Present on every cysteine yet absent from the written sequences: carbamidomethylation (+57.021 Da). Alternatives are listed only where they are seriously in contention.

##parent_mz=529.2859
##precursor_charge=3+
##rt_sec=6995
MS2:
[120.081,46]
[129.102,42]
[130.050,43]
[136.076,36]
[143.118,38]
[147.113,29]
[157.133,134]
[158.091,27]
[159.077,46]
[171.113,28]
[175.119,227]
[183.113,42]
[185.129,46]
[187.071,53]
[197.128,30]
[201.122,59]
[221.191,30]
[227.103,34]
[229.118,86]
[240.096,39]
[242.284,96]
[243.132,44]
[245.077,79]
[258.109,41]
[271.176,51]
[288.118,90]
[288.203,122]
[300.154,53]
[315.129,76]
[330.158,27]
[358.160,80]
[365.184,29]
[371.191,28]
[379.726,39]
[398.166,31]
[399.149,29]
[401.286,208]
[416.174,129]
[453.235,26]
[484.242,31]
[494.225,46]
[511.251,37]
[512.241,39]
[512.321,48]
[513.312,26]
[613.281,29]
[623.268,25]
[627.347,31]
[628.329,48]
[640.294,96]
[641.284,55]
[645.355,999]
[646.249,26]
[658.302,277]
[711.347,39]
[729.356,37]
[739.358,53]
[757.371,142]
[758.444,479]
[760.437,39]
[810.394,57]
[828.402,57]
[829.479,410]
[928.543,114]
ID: TGEQLEVALDELIR
Probability correct: 0.99
PTMs: none
Chemical formula: C68H116N18O25
Share of listed intensity explained: 86%
Source protein: Histidine--tRNA ligase (hisS, A0ABM5LZI4)
Residues: 403-416
Organism: Bacillus atrophaeus
Neutral mass: 1584.836 Da
Order not shown by the fragments: T1-G2, L5-E6, D10-E11
Assignments:
- 143.118: int. VA-CO
- 157.133: int. AL-CO
- 158.091: y(1)-NH3
- 159.077: b(2)
- 171.113: int. VA
- 175.119: y(1)
- 185.129: int. AL
- 187.071: int. GE
- 201.122: int. EV-CO
- 229.118: int. EV
- 240.096: int. EQ-H2O
- 243.132: int. LE
- 245.077: int. DE
- 258.109: int. EQ
- 271.176: y(2)-NH3
- 288.118: b(3)
- 288.203: y(2)
- 300.154: int. EVA
- 315.129: int. GEQ
- 358.160: int. LDE
- 371.191: int. EQL
- 379.726: y(6)++
- 398.166: b(4)-H2O
- 399.149: b(4)-NH3
- 401.286: y(3)
- 416.174: b(4)
- 511.251: b(5)-H2O
- 512.241: b(5)-NH3
- 512.321: y(4)-H2O
- 627.347: y(5)-H2O
- 628.329: y(5)-NH3
- 640.294: b(6)-H2O
- 641.284: b(6)-NH3
- 645.355: y(5)
- 658.302: b(6)
- 739.358: b(7)-H2O
- 757.371: b(7)
- 758.444: y(6)
- 810.394: b(8)-H2O
- 828.402: b(8)
- 829.479: y(7)
- 928.543: y(8)

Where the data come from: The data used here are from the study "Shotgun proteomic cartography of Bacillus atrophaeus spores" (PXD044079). organism=Bacillus atrophaeus ATCC 9372. Sample details: strain: ATCC 9372; material: spores; extract: SDS-PAGE single band, trypsin digest. Proteins were subjected to digestion with trypsin. What were the spectra measured on? Q Exactive HF.